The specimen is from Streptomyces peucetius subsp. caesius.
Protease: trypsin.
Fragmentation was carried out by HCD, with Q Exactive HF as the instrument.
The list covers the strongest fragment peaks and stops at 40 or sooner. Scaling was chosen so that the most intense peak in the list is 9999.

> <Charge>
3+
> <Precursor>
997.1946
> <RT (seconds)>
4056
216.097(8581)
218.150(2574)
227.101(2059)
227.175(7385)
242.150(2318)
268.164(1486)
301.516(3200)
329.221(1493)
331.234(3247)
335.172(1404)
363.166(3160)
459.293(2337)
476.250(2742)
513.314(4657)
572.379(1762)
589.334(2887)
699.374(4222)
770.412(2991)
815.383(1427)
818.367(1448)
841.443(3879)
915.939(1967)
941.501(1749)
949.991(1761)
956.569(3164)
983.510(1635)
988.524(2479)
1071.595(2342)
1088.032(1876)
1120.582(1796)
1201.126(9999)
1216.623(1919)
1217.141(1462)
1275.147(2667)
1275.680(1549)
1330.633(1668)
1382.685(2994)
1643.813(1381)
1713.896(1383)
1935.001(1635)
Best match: IISQFPEYLEEGQRIDDALAELGALAK
How sure: high
Modified residues: none; Calculated mass: 2988.5444 Da; Explained intensity: 41%; Bond coverage: 9 of 26; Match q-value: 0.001; Order not shown by the fragments: S3-F5, P6-L9, E10-D16, A18-E21, G23-A24, A26-K27
Identified fragments: y2 (218.150), b2 (227.175), LGA internal (242.150), y3 (331.234), SQF internal (363.166), y5 (459.293), ISQF internal (476.250), y6 (572.379), b5 (589.334), y18++ (949.991), y10 (956.569), y11 (1071.595), y22++ (1201.126)